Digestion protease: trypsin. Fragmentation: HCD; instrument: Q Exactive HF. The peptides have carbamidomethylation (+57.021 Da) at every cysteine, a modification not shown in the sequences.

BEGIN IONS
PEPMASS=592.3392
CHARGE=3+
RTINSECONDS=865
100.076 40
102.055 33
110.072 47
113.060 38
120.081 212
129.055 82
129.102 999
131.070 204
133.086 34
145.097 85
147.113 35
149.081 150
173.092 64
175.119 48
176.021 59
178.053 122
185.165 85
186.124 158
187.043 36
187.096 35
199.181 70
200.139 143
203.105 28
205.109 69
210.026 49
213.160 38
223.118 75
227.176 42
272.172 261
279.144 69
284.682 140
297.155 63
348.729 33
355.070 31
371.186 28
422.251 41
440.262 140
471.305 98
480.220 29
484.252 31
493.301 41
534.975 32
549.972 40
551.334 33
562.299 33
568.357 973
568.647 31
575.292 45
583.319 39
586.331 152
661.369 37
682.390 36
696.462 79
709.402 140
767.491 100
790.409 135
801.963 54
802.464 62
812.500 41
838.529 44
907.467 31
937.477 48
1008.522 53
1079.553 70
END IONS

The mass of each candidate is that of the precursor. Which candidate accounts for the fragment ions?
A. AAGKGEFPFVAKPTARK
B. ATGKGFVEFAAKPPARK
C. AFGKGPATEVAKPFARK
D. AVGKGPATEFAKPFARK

Candidate B.

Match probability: 0.99
Identified fragments:
102.06 → E immonium
120.08 → F immonium
129.10 → y1-H2O
145.10 → a2
147.11 → y1
173.09 → b2
186.12 → internal GK
200.14 → internal AK
284.68 → y5^2+
348.73 → y6^2+
422.25 → internal PPAR
471.31 → y4
493.30 → y9^2+
534.98 → y15^3+
551.33 → y5-NH3
562.30 → b6
568.36 → y5
586.33 → precursor-H2O^3+
661.37 → b7
709.40 → y13^2+
767.49 → y7
790.41 → b8
801.96 → y15^2+
802.46 → y15^2+ M+1
838.53 → y8
937.48 → b9
1008.52 → b10
1079.55 → b11